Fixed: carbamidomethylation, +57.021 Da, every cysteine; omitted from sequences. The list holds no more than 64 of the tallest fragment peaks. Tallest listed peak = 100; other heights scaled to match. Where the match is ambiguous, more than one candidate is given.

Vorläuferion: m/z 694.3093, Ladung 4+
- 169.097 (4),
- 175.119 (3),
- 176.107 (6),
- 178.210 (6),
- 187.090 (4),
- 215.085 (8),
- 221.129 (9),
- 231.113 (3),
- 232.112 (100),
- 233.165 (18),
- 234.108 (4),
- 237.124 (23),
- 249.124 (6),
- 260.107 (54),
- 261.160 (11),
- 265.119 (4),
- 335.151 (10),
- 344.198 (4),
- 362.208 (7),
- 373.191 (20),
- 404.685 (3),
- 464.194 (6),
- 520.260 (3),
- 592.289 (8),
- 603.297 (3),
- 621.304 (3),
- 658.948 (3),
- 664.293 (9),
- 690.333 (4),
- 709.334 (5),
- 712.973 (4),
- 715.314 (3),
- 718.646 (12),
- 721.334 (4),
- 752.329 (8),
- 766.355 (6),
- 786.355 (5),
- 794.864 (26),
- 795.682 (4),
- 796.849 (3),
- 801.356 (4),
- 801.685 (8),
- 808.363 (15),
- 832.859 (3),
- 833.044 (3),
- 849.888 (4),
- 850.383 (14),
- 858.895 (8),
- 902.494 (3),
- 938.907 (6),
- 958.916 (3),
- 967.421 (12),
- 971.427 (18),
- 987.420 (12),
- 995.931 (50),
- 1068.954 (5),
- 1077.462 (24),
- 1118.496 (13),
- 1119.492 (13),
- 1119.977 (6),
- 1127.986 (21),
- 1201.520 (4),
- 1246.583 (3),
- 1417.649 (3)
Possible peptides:
1. CVLFTYGGCQGNGNKFYSEKECR (prob. 99%)
PTMs: only the fixed ones
Theoretical neutral mass: 2773.2047 Da
Precursor mass error: +1.2 ppm
Matched intensity: 89%
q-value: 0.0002
Neutral mass: 2773.208 Da
Residues the ladder does not order: C1-V2, G13-N14
Annotated peaks:
m/z 232.112: a2
m/z 260.107: b2
m/z 995.931: y17^2
m/z 794.864: y13^2
m/z 1077.462: y18^2
m/z 237.124: int TY-CO
m/z 1127.986: y19^2
m/z 373.191: b3
m/z 233.165: int LF-CO
m/z 971.427: y7
m/z 808.363: y6
m/z 850.383: y14-NH3^2
m/z 1119.492: y8 M+1
m/z 1118.496: y8
m/z 718.646: y18^3
m/z 987.420: y17-NH3^2
m/z 967.421: y16^2
m/z 261.160: int LF
m/z 335.151: y2
m/z 664.293: y17^3
m/z 221.129: int FT-CO
m/z 592.289: y4
m/z 858.895: y14^2
m/z 801.685: y20^3 M+1
m/z 752.329: y19^3
m/z 362.208: int LFT
m/z 766.355: y12^2
m/z 464.194: y3
m/z 249.124: int FT
m/z 938.907: y15^2
m/z 786.355: y13-NH3^2
m/z 709.334: y11^2
m/z 1068.954: y18-NH3^2
m/z 344.198: int LFT-H2O
m/z 801.356: y20^3
m/z 1201.520: y20^2
m/z 265.119: int TY
m/z 849.888: y14-H2O^2
m/z 721.334: y5
m/z 175.119: y1
m/z 231.113: int FT-H2O
m/z 1246.583: y9
m/z 520.260: b4
m/z 603.297: b5-H2O
m/z 404.685: y6^2
m/z 621.304: b5
m/z 1417.649: y11

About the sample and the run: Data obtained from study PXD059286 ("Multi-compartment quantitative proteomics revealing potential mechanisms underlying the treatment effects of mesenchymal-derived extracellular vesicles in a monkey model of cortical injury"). Sample from Macaca mulatta. Sample details: material: depleted plasma; health: cortical injury of primary motor cortex; time: 14 days after injury (before second infusion). The peptides come from proteins digested with trypsin. The fragmentation method was HCD, and the measurements were made on Orbitrap Fusion Lumos.